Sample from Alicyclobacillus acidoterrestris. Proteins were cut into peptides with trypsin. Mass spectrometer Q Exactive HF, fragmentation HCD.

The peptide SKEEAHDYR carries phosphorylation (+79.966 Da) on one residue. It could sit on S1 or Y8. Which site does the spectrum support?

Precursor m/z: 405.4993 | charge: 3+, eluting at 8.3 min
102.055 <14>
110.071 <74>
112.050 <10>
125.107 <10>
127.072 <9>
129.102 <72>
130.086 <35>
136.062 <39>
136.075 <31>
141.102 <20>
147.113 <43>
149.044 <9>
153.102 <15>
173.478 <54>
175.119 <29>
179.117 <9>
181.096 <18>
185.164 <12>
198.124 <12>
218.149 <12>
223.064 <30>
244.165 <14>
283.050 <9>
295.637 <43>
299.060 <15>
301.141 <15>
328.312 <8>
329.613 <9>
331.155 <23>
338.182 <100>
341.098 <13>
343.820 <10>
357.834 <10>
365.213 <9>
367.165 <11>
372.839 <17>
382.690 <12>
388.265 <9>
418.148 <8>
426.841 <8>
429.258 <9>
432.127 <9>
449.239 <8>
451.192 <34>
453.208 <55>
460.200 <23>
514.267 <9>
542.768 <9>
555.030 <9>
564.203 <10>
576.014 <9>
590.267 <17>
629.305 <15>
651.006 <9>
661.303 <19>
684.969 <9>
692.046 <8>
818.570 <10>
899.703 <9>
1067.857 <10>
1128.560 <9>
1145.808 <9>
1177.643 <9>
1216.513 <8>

When tested against y4 2+ at 295.637, y2 at 338.182 and y3 at 453.208, the placement at S1 holds and the placement at Y8 does not. Site: S1. Peptide: S[+79.9663]KEEAHDYR.

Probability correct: 0.99
Marked peaks: 338.182 [y2]; 110.071 [imm H]; 453.208 [y3]; 295.637 [y4 2+]; 451.192 [y7-H2O 2+]; 136.075 [imm Y]; 175.119 [y1]; 331.155 [y5 2+]; 460.200 [y7 2+]; 661.303 [y5]; 590.267 [y4]; 372.839 [p-H3PO4 3+]; 102.055 [imm E]; 198.124 [b2-H3PO4]